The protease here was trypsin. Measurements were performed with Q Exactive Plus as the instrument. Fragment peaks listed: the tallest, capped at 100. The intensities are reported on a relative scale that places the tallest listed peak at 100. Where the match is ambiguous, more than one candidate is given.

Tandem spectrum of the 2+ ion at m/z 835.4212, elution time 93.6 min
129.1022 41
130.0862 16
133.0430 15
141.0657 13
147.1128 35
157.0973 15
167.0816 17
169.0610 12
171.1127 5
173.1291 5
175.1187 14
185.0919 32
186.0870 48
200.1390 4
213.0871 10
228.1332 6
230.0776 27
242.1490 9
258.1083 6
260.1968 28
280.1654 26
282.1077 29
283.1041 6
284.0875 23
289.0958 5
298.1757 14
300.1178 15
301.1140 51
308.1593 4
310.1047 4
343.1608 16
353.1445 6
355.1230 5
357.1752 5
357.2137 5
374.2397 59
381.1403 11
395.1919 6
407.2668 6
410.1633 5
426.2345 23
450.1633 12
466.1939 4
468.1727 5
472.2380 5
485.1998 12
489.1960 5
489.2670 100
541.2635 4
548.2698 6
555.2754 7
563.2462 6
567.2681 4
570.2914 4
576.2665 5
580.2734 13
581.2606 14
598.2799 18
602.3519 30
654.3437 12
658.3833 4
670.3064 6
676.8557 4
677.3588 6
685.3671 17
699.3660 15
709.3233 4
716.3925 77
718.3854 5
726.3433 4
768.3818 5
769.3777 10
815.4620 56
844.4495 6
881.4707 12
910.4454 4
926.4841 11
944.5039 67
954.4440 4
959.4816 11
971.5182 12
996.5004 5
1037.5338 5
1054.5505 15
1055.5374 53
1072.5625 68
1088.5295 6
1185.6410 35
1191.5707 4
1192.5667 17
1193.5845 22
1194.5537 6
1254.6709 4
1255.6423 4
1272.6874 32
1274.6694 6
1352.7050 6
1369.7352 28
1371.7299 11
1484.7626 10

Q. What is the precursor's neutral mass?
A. 1668.828 Da, found by subtracting 1.00728 from the m/z and multiplying the difference by 2.

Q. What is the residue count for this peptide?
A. Length: 15 residues.

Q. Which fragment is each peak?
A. y1 +K = 147.11; y2 +I = 260.20; y3 +N = 374.24; y4 +N(deam) = 489.27; y5 +L = 602.35; y6 +N = 716.39; y7 +V = 815.46; y8 +E = 944.50; y9 +Q = 1072.56; y10 +L = 1185.64; y11 +S = 1272.69; y12 +P = 1369.74; y12 2+ = 685.37; y13 +D = 1484.76; b2 +AN = 186.09; b3 +D = 301.11; b5 +PS = 485.20; b6 +L = 598.28; b7 +Q = 726.34; b9 +EV = 954.44; y1-H2O = 129.10; y1-NH3 = 130.09; y3-NH3 = 357.21; y4-NH3 = 472.24; y6-NH3 = 699.37; y8-H2O = 926.48; y9-H2O = 1054.55; y9-NH3 = 1055.54; y11-H2O = 1254.67; y11-NH3 = 1255.64; y12-NH3 = 1352.71; y12-NH3 2+ = 676.86; b2-NH3 = 169.06; b3-H2O = 283.10; b3-NH3 = 284.09; b4-NH3 = 381.14; b5-NH3 = 468.17; b6-H2O = 580.27; b6-NH3 = 581.26; b7-NH3 = 709.32; a6 = 570.29; int PS-CO = 157.10; int PS-H2O = 167.08; int PS = 185.09; int NL-CO = 200.14; int DP = 213.09; int NL = 228.13; int ND = 230.08; int LQ = 242.15; int QE = 258.11; int PSL-H2O = 280.17; int DPS-H2O = 282.11; int PSL = 298.18; int DPS = 300.12; int EVN = 343.16; int QEV = 357.18; int PSLQ = 426.23; int PSLQE = 555.28; int PSLQEV = 654.34; y12-NH3 2+ isotope = 677.36

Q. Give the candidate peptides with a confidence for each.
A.
1. ANDPSLQEVNLN(deam)NIK, probability 0.98

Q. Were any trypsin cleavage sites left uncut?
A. No site was missed.